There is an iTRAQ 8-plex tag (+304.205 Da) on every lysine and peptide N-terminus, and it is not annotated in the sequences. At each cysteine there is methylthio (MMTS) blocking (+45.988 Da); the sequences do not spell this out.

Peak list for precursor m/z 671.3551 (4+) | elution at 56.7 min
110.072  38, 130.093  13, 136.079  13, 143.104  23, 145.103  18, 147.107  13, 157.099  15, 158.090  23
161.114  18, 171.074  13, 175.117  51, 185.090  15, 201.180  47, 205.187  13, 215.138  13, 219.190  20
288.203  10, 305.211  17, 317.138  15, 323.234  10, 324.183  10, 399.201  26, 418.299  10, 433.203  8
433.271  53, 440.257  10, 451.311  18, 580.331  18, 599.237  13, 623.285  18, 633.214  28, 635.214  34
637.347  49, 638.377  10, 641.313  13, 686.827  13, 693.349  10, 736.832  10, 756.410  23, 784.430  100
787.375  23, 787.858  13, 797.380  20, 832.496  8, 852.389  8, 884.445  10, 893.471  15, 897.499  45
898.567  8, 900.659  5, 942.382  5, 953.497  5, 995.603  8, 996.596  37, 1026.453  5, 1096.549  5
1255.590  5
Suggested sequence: QFGFIVLTTSAGIMDHEEARR (90%)
PTMs: only the fixed ones; Chemical formula: C111[13C]7H188N33[15N]O35S; Calculated monoisotopic mass: 2681.3902 Da; Error: +0.4 ppm; Matched intensity: 41%; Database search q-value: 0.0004; Organism: Homo sapiens; Observed mass: 2681.391 Da; Order taken from the database: G3-F4, T8-D15, H16-R20
Explained peaks:
b4+	784.430
b1+	433.271
y1+	175.117
b5+	897.499
Imm-H	110.072
b6+	996.596
y6++	399.201
y14++	787.375
y1-NH3+	158.090
b2+	580.331
intact tag	305.211
y16-H2O++	884.445
y8-NH3+	1026.453

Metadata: The material is from Homo sapiens. Experimental condition: strain: Calu-3; material: cells. Enzyme: trypsin. Data were collected on TripleTOF 5600.